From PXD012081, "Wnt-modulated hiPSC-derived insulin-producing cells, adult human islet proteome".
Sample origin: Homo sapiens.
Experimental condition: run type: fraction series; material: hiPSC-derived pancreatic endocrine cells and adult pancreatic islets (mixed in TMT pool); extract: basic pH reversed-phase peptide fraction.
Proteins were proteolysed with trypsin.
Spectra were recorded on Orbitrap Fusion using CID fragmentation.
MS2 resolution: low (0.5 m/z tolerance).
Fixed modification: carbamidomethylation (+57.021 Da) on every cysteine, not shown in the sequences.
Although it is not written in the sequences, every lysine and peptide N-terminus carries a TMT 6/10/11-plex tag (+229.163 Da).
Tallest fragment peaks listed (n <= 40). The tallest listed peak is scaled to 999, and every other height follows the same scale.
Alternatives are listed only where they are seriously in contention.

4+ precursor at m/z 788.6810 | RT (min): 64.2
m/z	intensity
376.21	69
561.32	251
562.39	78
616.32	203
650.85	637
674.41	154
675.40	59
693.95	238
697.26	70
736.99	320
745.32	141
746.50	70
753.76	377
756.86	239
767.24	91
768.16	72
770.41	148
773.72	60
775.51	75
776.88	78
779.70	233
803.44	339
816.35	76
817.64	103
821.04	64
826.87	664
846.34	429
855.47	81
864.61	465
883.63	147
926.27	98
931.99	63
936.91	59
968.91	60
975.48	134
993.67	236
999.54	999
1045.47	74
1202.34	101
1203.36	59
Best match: DVGDTCSVGKKDEEQAALGQK
Confidence in the match: 0.99
Molecular formula: C122[13C]16H231N31[15N]4O45S
Calculated mass: 3150.7002 Da
Cleavages seen: 11 of 20
Protein match: Lysine-rich nucleolar protein 1 (KNOP1, Q1ED39)
Position in protein: 179-199
Protein's organism: Homo sapiens
Measured neutral mass: 3150.695 Da
Order not fixed by the main ion series: D1-D4, T5-V8, G9-D12
Assignments: 826.87 (b17³⁺); 864.61 (b18³⁺); 846.34 (y17³⁺); 803.44 (b16³⁺); 736.99 (b14³⁺); 561.32 (y3); 693.95 (b13³⁺); 779.70 (b15³⁺); 616.32 (b4); 674.41 (y4); 883.63 (b19³⁺); 745.32 (y5); 975.48 (b12²⁺); 926.27 (b20³⁺); 562.39 (y3 13C); 816.35 (y6); 1045.47 (b8-H2O); 697.26 (y13³⁺); 746.50 (y5 13C); 376.21 (y1); 675.40 (y4 13C)